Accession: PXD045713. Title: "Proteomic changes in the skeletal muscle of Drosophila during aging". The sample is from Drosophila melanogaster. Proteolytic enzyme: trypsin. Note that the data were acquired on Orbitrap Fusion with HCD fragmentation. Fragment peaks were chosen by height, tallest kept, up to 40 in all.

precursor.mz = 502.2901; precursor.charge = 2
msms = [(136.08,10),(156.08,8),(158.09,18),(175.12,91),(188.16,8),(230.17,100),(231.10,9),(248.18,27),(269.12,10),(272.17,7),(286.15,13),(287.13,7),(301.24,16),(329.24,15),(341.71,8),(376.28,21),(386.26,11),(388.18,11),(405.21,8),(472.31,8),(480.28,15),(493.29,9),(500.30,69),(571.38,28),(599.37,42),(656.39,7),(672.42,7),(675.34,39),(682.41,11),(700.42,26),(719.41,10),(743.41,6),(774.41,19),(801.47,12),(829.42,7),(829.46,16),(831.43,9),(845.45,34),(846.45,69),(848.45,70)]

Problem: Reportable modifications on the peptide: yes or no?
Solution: Yes, a TMT 6/10/11-plex tag on the N-terminus.

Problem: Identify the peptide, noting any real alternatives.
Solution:
- (tmt)-VGNVTER, confident, 99%

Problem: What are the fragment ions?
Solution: 175.12: y(1); 405.21: y(3); 675.34: y(6); 329.24: b(1); 386.26: b(2); 500.30: b(3); 599.37: b(4); 700.42: b(5); 829.46: b(6); 158.09: y(1)-NH3; 286.15: y(2)-H2O; 287.13: y(2)-NH3; 388.18: y(3)-NH3; 682.41: b(5)-H2O; 301.24: a(1); 472.31: a(3); 571.38: a(4); 672.42: a(5); 801.47: a(6); 493.29: prec-H2O²⁺; 231.10: TE internal; 230.17: intact tag

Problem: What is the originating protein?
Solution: Caper, isoform A (Caper, Q9VM49), residues 408 to 414.

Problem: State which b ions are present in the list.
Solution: b1, b2, b3, b4, b5 and b6.

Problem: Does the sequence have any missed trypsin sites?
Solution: Zero.